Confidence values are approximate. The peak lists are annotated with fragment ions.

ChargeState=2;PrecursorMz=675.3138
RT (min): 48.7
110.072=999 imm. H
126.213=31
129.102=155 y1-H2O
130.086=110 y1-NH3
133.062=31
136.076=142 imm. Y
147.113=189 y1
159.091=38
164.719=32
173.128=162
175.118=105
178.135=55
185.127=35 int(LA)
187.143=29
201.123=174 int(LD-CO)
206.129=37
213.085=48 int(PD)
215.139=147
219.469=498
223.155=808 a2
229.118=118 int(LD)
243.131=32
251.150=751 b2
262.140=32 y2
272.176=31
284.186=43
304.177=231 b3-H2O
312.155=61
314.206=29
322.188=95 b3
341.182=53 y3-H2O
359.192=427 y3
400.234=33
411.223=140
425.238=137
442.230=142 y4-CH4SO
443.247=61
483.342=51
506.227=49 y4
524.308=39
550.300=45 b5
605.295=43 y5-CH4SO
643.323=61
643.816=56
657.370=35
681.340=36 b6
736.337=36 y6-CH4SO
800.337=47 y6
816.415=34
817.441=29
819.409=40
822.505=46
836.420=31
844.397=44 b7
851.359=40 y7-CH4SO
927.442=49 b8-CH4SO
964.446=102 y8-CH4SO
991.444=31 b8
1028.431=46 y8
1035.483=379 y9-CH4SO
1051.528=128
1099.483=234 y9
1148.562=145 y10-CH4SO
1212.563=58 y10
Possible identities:
  HLALDMYM[Oxidation]PDK [firm]
Molecular formula: C59H92N14O18S2
Precursor error: -1.8 ppm
Cleavages seen: 9 of 10
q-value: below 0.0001
Source protein: Large ribosomal subunit protein uL6 (RpL9, P50882)
Residues: 40-50
Protein's organism: Drosophila melanogaster
Order not shown by the fragments: L4-D5

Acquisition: The sample was obtained from Drosophila melanogaster. Sample details: material: flight muscle. The digest was prepared with trypsin. Precursors were fragmented using HCD; instrument: Q Exactive HF.